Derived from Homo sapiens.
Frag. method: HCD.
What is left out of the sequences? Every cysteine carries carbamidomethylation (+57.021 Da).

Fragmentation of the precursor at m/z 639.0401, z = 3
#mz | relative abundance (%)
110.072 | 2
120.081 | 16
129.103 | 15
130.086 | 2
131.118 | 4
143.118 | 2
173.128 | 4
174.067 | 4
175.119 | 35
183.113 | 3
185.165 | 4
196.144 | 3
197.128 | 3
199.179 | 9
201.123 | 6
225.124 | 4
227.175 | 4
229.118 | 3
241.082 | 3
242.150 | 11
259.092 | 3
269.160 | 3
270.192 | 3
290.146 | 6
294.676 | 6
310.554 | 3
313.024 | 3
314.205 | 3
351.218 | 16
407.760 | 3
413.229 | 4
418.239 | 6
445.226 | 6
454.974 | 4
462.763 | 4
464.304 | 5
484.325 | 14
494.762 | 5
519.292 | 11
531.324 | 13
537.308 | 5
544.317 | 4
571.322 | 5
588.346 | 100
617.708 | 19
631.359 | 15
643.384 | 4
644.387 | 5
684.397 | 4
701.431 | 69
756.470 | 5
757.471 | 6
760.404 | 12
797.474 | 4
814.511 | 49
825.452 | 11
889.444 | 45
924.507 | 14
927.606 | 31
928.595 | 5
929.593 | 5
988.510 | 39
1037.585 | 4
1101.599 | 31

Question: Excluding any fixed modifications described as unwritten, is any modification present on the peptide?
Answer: The answer is yes: oxidation on M5.

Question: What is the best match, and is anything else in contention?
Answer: {"RLTLM[Oxidation]EEVLLLGLKDR": 0.99}

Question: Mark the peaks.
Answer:
mz,ion
175.119,y1+
199.179,int LL-CO
201.123,int EV-CO
227.175,int LL
229.118,int EV
241.082,int EE-H2O
259.092,int EE
270.192,b2+
290.146,y2+
294.676,y5++
351.218,y6++
407.760,y7++
418.239,y3+
445.226,b7++
464.304,y8++
484.325,b4+
494.762,b8++
531.324,y4+
571.322,y5-NH3+
588.346,y5+
617.708,precursor-CH4SO+++
631.359,b5+
684.397,y6-NH3+
701.431,y6+
760.404,b6+
814.511,y7+
825.452,b7-CH4SO+
889.444,b7+
927.606,y8+
988.510,b8+
1101.599,b9+

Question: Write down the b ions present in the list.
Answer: b2, b4, b5, b6, b7, b8 and b9.

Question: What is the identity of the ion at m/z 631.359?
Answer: m/z 631.359, ion b5+, the first 5 residues (RLTLM), charge 1+.

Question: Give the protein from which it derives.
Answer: Golgi phosphoprotein 3 (GOLPH3, Q9H4A6), residues 59 to 74.

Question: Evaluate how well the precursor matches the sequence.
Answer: Expected m/z 639.0397; deviation +0.7 ppm.